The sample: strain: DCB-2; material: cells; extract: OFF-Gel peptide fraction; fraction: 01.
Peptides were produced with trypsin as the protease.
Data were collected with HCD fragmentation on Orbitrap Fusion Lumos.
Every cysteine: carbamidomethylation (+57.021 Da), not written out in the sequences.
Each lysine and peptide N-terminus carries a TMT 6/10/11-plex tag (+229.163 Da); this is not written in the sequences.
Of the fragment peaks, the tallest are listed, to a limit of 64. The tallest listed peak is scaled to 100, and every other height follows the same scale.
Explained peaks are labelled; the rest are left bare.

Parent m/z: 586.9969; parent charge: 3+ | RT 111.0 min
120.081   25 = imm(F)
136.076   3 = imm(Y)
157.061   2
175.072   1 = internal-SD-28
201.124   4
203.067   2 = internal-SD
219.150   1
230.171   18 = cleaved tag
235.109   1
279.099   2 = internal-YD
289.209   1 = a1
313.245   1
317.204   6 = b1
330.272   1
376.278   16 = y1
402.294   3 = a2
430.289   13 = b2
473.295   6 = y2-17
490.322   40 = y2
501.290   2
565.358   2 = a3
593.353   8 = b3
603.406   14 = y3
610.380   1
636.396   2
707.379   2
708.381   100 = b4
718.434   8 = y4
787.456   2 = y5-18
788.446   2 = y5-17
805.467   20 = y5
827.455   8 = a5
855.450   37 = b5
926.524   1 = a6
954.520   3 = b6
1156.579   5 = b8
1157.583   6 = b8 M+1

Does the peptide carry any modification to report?
No.

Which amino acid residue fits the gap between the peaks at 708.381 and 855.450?
The gap amounts to 147.069; the matching residue is phenylalanine (F) at residue mass 147.068.

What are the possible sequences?
SIYDFVSDLNK
Confidence: confident